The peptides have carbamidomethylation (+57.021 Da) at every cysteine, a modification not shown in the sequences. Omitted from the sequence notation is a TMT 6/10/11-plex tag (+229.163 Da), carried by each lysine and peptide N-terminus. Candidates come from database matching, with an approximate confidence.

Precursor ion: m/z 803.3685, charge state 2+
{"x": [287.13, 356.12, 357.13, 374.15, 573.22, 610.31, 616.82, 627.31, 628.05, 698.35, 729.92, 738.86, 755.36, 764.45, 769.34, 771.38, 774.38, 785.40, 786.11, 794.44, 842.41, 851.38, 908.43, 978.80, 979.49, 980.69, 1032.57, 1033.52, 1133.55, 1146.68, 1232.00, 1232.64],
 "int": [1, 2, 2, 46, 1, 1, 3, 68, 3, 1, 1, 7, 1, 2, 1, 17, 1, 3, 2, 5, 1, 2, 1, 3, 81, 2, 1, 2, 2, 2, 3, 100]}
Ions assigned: 1232.64 (b(10)) | 979.49 (b(7)) | 627.31 (y(7)) | 374.15 (y(4)) | 794.44 (precursor-H2O^2+) | 357.13 (y(4)-NH3) | 851.38 (b(5)) | 1133.55 (b(9)) | 908.43 (b(6))
Ranking:
1. M[Oxidation]EEESGAPGVPSGN (90%)
Molecular formula: C62[13C]4H105N16[15N]O27S
Monoisotopic mass: 1604.7191 Da
Mass error: +2.1 ppm
Bond coverage: 5 of 13
Organism: Homo sapiens
Neutral mass: 1604.722 Da
Specificity: one end was not made by the enzyme
Stretches of unproven order: M1-S5, P8-G9, P11-N14

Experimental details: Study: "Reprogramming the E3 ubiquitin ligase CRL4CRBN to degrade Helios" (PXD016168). Biological source: Homo sapiens. Experimental condition: run type: fraction series; strain: Jurkat; material: cells; health: T-cell acute lymphoblastic leukemia cell line; time: 4 hours; tmt channels: vehicle (DMSO) x3, ALV1 1 µM, ALV2 1 µM; fraction: 9. Protein digestion was performed with trypsin. How were the spectra acquired? On Orbitrap Fusion Lumos, using CID. Low-resolution MS/MS; allow 0.5 m/z on fragment masses.